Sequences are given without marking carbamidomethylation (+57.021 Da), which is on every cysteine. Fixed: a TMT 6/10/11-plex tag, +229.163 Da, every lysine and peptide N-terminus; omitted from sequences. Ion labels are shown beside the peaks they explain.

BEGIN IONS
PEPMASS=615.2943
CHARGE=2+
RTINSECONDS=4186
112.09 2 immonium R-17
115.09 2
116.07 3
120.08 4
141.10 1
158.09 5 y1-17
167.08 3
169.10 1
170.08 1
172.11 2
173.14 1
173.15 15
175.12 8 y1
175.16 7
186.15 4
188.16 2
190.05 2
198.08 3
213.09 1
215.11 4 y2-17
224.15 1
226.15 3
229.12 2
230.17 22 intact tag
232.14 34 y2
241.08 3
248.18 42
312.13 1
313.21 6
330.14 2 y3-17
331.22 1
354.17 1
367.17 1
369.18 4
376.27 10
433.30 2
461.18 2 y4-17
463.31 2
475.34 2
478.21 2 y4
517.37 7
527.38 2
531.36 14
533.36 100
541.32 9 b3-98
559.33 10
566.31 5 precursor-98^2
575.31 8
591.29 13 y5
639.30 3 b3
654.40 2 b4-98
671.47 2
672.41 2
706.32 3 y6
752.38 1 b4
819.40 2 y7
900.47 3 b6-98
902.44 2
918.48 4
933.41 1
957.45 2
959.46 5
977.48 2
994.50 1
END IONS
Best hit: T(+79.97)LDIMDGR
Assignment confidence: confident
Monoisotopic mass: 1228.5726 Da
Mass error: +1.2 ppm
Intensity explained: 29%
Bond coverage: 6 of 7
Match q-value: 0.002
Protein match: Protein furry homolog-like (FRYL, O94915)
Protein's organism: Homo sapiens
Observed mass: 1228.574 Da
Residues whose order the peaks leave open: M5-D6

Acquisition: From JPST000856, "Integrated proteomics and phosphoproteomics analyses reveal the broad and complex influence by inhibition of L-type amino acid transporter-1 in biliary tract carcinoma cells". The biological material was derived from Homo sapiens. Sample conditions: strain: KKU-055; material: biliary tract cancer cells; extract: IMAC phosphopeptide enrichment. Protease used: trypsin. Acquisition was done on Q Exactive.